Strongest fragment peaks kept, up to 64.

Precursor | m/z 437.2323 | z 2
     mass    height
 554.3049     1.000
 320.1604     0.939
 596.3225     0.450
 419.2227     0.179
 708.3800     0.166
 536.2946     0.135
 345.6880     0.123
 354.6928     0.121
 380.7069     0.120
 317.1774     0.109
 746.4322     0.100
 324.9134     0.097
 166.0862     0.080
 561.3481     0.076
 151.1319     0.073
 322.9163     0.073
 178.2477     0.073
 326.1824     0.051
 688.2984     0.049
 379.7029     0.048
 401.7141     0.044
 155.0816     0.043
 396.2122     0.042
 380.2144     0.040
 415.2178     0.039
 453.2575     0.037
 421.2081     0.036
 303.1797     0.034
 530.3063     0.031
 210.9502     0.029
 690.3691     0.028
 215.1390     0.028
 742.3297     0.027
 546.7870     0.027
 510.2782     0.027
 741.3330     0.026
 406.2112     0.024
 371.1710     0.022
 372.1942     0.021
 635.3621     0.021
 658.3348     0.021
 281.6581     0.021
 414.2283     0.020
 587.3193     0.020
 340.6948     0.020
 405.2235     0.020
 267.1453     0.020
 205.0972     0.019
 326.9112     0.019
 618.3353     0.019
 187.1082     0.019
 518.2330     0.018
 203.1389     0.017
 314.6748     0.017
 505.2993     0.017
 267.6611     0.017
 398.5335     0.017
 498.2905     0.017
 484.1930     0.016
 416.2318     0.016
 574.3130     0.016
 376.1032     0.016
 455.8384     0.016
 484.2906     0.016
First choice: APRAGTPGF, probability 0.99
Modified residues: none | Calculated mass: 872.4505 Da | From protein: Cell division cycle 7-related protein kinase (CDC7, O00311) | Location: 371-379
Labelled peaks:
* 166.0862 = y1
* 320.1604 = y3
* 421.2081 = y4
* 401.7141 = y8²⁺
* 453.2575 = b5
* 554.3049 = b6
* 326.1824 = b7²⁺
* 708.3800 = b8
* 354.6928 = b8²⁺
* 205.0972 = y2-H2O
* 536.2946 = b6-H2O
* 317.1774 = b7-H2O²⁺
* 690.3691 = b8-H2O
* 345.6880 = b8-H2O²⁺
* 155.0816 = int(PG)

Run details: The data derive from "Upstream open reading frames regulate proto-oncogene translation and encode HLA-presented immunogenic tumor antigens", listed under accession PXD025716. Organism(s): Homo sapiens. Which protease was used? None; the peptides were measured undigested. Which fragmentation method? CID.